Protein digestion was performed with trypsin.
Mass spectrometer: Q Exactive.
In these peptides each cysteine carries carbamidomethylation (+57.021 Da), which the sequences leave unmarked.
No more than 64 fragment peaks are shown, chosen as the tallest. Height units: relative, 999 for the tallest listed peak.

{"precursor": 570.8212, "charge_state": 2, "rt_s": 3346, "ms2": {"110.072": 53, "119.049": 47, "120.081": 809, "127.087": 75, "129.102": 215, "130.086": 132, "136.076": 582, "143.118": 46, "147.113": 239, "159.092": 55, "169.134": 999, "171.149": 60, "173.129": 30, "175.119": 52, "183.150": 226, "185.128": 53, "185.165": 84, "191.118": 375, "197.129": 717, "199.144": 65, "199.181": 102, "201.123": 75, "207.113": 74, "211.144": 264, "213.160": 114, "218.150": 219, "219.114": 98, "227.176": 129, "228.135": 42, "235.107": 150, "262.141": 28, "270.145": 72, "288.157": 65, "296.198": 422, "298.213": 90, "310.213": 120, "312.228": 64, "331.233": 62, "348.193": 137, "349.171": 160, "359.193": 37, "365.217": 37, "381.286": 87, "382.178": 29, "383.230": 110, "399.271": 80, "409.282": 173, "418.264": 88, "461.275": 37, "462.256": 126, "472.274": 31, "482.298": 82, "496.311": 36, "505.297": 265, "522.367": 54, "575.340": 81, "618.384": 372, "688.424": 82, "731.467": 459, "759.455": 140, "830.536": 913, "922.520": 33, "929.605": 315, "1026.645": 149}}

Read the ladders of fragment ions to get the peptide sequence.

For the precursor at m/z 570.8212 in charge state 2+, the neutral mass is 1139.628 Da.

The y series goes from the C-terminus, and its starting value is water plus a proton (19.018):
y1 147.113: +128.095 = K
y2 262.141: +115.028 = D
y3 349.171: +87.030 = S
y4 462.256: +113.085 = L/I
y5 575.340: +113.084 = L/I
y6 688.424: +113.084 = L/I
y7 759.455: +71.031 = A
y8 922.520: +163.065 = Y
Last y -> MH+ (whole peptide): 218.12 = a gap (could be A + F, in either order)

b series, reading in from the N-terminus, initial value a proton (1.007):
b2 219.114: +218.107 = a gap (could be A + F, in either order)
b3 382.178: +163.064 = Y

The steps fix [218.107]YALLLSDK, where a mass stands for residues that they leave open. L stands for leucine or isoleucine, which have the same mass.

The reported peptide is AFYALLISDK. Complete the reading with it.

AF accounts for the 218.107 gap (calc. 218.106).
Calculated mass 1139.623 Da; observed 1139.628 Da.

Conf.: confident, 99%
Peak annotations: 120.081 -> imm. F; 129.102 -> y1-18; 130.086 -> y1-17; 136.076 -> imm. Y; 147.113 -> y1; 191.118 -> a2; 219.114 -> b2; 262.141 -> y2; 298.213 -> int(ALL); 348.193 -> int(YAL); 349.171 -> y3; 382.178 -> b3; 461.275 -> int(YALL); 462.256 -> y4; 575.340 -> y5; 688.424 -> y6; 759.455 -> y7; 922.520 -> y8
Likely interfering peptide: IPVVILSSIAK/2 at m/z 570.37, with 211.144 -> b2; 218.150 -> y2; 310.213 -> b3; 331.233 -> y3; 409.282 -> b4; 418.264 -> y4; 505.297 -> y5; 522.367 -> b5; 618.384 -> y6; 731.467 -> y7; 830.536 -> y8; 929.605 -> y9